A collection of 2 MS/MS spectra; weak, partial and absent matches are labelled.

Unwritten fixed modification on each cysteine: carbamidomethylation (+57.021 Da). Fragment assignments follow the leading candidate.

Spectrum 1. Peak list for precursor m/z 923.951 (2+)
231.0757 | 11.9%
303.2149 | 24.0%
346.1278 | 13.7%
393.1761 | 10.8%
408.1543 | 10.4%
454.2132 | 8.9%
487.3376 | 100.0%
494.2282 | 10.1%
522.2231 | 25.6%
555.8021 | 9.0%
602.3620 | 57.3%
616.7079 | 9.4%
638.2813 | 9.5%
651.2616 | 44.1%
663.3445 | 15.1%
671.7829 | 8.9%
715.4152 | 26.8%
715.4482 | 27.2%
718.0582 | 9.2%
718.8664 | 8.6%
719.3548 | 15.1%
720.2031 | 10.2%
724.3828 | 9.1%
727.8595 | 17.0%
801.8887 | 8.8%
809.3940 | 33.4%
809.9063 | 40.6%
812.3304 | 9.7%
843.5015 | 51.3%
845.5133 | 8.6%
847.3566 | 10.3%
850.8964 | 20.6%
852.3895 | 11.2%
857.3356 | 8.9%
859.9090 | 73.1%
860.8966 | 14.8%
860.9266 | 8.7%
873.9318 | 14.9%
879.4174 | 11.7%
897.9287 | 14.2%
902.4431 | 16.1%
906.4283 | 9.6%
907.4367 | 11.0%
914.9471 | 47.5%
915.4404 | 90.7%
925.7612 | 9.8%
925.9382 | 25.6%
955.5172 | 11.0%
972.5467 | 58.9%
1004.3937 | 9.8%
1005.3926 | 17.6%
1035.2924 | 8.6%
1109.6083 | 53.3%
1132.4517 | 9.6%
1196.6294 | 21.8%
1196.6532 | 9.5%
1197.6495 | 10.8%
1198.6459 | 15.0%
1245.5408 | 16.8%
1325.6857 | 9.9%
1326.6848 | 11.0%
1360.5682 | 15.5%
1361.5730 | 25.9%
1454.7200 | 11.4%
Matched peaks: y2 +RK (303.2149); y4 +AL (487.3376); y5 +D (602.3620); y6 +I (715.4482); y7 +Q (843.5015); y8 +E (972.5467); y9 +H (1109.6083); y10 +S (1196.6294); y11 +E (1325.6857); y11^2+ (663.3445); y12 +E (1454.7200); y12^2+ (727.8595); y13^2+ +Y (809.3940); b3 +TQY (393.1761); b4 +E (522.2231); b5 +E (651.2616); b8 +SHE (1004.3937); b9 +Q (1132.4517); b10 +I (1245.5408); b11 +D (1360.5682); b14^2+ +ALR (850.8964); y8-NH3 (955.5172); y12-H2O^2+ (718.8664); y12-NH3^2+ (719.3548); b7-H2O (857.3356); b11-H2O^2+ (671.7829); precursor-H2O^2+ (914.9471); precursor-NH3^2+ (915.4404); y11 iso1 (1326.6848)
Possible identities: {"TQYEESHEQIDALRK": 0.75}
Neutral mass: 1845.887 Da

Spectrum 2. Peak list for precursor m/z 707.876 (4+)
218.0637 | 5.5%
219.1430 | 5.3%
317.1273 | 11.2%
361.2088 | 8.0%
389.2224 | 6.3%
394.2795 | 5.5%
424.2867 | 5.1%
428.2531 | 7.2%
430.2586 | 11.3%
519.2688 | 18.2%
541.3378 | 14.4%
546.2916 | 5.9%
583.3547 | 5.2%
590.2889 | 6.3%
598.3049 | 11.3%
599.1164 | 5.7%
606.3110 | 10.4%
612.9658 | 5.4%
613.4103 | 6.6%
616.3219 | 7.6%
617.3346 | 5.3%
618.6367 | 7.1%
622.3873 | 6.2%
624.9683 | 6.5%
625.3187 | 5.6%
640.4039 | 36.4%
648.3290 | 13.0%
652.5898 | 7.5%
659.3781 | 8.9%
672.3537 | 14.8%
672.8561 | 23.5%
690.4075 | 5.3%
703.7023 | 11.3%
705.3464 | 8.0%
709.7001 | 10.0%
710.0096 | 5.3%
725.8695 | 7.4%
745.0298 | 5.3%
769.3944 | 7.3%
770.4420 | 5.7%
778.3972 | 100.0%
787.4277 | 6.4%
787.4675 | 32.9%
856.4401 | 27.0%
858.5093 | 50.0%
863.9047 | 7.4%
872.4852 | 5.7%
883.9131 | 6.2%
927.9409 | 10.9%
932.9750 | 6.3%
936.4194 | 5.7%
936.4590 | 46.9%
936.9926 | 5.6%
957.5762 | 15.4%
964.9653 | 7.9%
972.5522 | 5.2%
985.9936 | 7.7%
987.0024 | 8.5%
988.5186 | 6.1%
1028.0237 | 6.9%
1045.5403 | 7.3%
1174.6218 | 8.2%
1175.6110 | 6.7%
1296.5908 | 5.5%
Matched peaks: y3 +VDK (361.2088); y6 +SSA (606.3110); y9 +RPI (972.5522); y12^2+ +SHF (672.3537); y14^2+ +PD (778.3972); y16^2+ +GV (856.4401); y17^2+ +C (936.4590); y18^2+ +V (985.9936); b5 (541.3378); b6 +V (640.4039); b7 +F (787.4675); b8 +A (858.5093); b9 +V (957.5762); b11 +CG (1174.6218); y14-H2O^2+ (769.3944); y17-NH3^2+ (927.9409); b6-H2O (622.3873); b7-NH3 (770.4420); int(VCG) (317.1273); y12^2+ iso1 (672.8561)
Possible identities: {"KLLDAVFAVCGVPDSHFRPISSAVDK": 0.75}
Neutral mass: 2827.475 Da

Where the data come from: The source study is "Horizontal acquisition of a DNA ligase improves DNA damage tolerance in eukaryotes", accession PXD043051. This sample is of Adineta vaga origin. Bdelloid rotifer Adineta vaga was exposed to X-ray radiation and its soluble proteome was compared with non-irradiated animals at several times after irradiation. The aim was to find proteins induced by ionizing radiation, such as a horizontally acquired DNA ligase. Sample conditions: material: whole animal soluble protein extract. Protease used: trypsin. Instrument | timsTOF Pro.